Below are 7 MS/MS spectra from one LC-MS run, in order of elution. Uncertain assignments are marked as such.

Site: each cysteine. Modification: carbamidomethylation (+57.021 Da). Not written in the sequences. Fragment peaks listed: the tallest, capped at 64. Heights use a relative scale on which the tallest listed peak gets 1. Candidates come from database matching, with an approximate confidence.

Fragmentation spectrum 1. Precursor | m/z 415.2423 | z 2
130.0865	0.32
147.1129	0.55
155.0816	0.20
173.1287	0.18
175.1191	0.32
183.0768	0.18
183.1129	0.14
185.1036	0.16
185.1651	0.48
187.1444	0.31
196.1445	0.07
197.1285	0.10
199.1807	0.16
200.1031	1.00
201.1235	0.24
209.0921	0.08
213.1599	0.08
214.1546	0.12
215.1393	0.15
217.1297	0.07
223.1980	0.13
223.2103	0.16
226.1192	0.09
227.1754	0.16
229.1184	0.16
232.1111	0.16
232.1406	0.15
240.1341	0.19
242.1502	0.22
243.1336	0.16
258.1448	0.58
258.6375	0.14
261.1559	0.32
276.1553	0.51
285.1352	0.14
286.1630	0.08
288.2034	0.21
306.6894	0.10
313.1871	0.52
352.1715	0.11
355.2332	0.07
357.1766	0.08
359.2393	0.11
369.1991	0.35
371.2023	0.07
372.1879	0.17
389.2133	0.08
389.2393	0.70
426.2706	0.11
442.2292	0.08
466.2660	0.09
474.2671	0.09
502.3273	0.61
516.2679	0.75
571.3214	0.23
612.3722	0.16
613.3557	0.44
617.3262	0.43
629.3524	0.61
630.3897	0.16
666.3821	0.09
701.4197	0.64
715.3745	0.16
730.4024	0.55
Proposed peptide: GAAQILEK
Confidence: 0.95
Mods: none | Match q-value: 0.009
Annotated peaks: 147.1129 (y1); 276.1553 (y2); 389.2393 (y3); 502.3273 (y4); 701.4197 (y6); 200.1031 (b3); 130.0865 (y1-NH3); 258.1448 (y2-H2O); 612.3722 (y5-H2O); 613.3557 (y5-NH3); 306.6894 (y5-H2O++); 313.1871 (internal-AQI); 355.2332 (internal-QIL); 426.2706 (internal-AQIL)

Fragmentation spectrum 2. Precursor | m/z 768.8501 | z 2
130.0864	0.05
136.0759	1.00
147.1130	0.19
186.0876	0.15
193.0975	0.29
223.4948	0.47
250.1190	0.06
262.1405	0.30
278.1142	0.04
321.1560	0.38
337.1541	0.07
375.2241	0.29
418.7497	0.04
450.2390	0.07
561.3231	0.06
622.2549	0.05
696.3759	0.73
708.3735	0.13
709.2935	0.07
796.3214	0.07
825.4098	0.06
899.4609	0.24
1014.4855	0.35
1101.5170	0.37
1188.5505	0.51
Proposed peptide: no peptide assigned

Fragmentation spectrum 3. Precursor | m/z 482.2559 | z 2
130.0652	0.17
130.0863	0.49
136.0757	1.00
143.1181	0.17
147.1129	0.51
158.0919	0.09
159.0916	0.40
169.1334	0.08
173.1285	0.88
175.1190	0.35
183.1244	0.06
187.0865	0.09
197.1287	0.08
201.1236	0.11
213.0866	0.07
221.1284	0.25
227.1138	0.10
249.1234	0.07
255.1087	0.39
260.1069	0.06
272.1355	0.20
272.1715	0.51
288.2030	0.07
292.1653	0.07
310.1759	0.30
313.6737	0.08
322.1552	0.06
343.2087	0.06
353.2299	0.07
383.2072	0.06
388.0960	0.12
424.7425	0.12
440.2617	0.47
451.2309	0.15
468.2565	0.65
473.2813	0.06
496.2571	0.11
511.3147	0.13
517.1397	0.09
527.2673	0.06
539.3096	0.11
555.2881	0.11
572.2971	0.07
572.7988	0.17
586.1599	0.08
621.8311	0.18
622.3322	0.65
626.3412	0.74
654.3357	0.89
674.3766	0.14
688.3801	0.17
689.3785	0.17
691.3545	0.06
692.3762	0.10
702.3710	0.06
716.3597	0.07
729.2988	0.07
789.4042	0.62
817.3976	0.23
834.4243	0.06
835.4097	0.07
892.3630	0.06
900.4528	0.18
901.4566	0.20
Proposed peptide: DRPVWYK
Confidence: 0.75
Annotated peaks: 147.1129 (y1); 310.1759 (y2); 496.2571 (y3); 692.3762 (y5); 424.7425 (y6++); 272.1355 (b2); 468.2565 (b4); 654.3357 (b5); 817.3976 (b6); 130.0863 (y1-NH3); 292.1653 (y2-H2O); 255.1087 (b2-NH3); 451.2309 (b4-NH3); 440.2617 (a4); 626.3412 (a5); 789.4042 (a6); 353.2299 (internal-RPV); 383.2072 (internal-PVW); 539.3096 (internal-RPVW); 136.0757 (imm. Y); 159.0916 (imm. W)

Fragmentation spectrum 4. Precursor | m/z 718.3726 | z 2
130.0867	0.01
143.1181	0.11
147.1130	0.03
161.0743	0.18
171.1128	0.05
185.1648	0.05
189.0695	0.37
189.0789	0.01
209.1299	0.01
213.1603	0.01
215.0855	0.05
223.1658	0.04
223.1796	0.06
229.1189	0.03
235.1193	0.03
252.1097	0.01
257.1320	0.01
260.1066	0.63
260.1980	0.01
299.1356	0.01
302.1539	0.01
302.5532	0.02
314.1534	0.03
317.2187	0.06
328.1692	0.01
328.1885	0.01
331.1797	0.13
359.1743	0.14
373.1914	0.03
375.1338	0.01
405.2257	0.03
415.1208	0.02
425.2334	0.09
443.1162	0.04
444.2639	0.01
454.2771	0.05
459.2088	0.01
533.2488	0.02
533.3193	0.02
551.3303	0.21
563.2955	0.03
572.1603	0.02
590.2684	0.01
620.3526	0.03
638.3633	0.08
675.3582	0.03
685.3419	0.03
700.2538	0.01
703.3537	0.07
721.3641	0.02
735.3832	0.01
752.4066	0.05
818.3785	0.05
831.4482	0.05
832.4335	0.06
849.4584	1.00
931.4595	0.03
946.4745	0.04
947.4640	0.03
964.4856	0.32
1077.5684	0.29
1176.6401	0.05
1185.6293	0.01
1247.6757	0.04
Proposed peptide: unknown

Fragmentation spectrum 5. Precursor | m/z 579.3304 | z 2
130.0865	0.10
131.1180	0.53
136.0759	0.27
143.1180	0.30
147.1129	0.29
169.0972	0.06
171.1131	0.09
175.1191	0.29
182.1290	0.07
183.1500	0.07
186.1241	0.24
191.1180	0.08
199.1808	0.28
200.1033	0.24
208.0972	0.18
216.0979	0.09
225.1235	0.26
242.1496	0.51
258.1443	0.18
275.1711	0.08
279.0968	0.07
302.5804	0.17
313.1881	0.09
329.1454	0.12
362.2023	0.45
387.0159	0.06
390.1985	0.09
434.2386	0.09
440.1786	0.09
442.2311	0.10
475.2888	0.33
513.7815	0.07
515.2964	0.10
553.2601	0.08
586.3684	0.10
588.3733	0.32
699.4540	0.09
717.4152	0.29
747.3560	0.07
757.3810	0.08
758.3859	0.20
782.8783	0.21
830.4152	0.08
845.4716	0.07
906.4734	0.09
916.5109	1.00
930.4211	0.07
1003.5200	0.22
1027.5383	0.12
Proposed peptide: no confident match

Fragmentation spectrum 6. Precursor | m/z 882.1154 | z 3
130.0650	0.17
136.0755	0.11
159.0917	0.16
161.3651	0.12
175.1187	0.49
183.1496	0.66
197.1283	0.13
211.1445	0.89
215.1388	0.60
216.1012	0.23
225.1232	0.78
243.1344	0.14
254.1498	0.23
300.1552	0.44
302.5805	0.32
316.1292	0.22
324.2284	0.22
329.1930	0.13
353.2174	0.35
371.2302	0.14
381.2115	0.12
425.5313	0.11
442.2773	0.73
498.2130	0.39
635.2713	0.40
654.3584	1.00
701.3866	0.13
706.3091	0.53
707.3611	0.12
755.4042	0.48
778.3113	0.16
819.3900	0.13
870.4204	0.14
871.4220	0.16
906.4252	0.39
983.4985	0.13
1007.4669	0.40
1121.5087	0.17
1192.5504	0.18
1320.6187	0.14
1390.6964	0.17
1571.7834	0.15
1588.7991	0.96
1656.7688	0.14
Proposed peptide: WEPLVDTSKPTPYDFLTPDLPGR
Confidence: 0.90
Mods: none | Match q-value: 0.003
Annotated peaks: 175.1187 (y1); 329.1930 (y3); 442.2773 (y4); 654.3584 (y6); 755.4042 (y7); 1390.6964 (y12); 1588.7991 (y14); 316.1292 (b2); 1571.7834 (y14-NH3); 136.0755 (imm. Y); 159.0917 (imm. W)

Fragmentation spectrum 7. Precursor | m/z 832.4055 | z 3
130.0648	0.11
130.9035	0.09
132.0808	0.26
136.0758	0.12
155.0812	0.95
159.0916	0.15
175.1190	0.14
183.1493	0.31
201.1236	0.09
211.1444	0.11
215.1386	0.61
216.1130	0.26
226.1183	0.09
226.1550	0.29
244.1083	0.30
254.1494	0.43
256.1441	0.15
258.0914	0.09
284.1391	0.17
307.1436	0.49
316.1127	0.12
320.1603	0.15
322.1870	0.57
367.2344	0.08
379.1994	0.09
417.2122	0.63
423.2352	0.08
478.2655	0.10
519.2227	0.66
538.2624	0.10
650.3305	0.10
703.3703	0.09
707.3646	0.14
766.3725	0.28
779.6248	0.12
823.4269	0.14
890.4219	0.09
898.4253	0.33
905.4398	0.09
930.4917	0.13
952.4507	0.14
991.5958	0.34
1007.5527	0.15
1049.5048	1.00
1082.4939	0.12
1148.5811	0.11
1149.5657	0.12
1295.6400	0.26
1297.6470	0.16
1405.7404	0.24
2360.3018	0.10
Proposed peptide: unidentified
Several fragments fit a peptide of similar m/z: RPLVPVSIEVPSDVKEVLDTFR, 3+, precursor 832.47. Ions: 175.1190 (y1); 322.1870 (y2); 423.2352 (y3); 538.2624 (y4); 991.5958 (b9); 1007.5527 (y8); 1405.7404 (y12)

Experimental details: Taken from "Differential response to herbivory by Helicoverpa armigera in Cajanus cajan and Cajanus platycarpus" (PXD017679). Organism: Cajanus cajan. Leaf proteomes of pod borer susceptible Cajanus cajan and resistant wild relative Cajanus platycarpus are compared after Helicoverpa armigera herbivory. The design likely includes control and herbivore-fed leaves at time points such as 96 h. Leaf protein extraction, FASP digestion with trypsin, C18 stage-tip cleanup, LC-MS/MS on Q Exactive HF. Conditions of this sample: material: leaf. Protease: trypsin. The measurements were made on Q Exactive HF.